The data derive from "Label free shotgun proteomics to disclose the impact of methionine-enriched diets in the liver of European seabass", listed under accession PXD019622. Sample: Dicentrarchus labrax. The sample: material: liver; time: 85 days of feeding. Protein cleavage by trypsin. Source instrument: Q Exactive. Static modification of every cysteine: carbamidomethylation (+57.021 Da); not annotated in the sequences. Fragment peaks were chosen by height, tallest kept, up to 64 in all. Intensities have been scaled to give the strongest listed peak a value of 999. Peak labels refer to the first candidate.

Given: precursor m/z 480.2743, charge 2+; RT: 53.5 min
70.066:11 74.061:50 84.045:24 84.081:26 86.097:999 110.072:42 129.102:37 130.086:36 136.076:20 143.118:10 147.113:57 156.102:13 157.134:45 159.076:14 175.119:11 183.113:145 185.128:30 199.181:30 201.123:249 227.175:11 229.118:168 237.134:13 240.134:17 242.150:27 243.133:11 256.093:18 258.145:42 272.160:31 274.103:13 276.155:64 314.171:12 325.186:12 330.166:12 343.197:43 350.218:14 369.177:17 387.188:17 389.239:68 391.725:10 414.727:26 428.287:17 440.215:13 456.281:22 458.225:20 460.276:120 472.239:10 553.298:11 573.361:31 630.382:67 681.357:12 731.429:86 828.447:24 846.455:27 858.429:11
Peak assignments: 147.113 = y1 +K; 276.155 = y2 +E; 389.239 = y3 +L; 460.276 = y4 +A; 573.361 = y5 +I; 630.382 = y6 +G; 731.429 = y7 +T; 846.455 = y8 +D; 229.118 = b2 +LD; 330.166 = b3 +T; 387.188 = b4 +G; 129.102 = y1-H2O; 130.086 = y1-NH3; 258.145 = y2-H2O; 828.447 = y8-H2O; 414.727 = y8-H2O++; 369.177 = b4-H2O; 553.298 = b6-H2O; 201.123 = a2; 157.134 = internal IA-CO; 159.076 = internal TG; 185.128 = internal IA; 242.150 = internal GIA; 243.133 = internal LE; 256.093 = internal DTG-H2O; 272.160 = internal TGI; 274.103 = internal DTG; 314.171 = internal ALE; 343.197 = internal TGIA; 74.061 = imm. T; 84.045 = imm. E-H2O; 84.081 = imm. K-NH3; 86.097 = imm. L/I
Best hit: LDTGIALEK (confidence 99%)
Mods: none
Elemental formula: C42H74N10O15
Calculated monoisotopic mass: 958.5335 Da
Precursor mass error: +0.6 ppm
Matched intensity: 84%
Bond coverage: 8 of 8
Source protein: Pyruvate carboxylase (LOC127379184, A0A8C4HME9)
Location: 840-848
Measured neutral mass: 958.534 Da
Order not fixed by the main ion series: none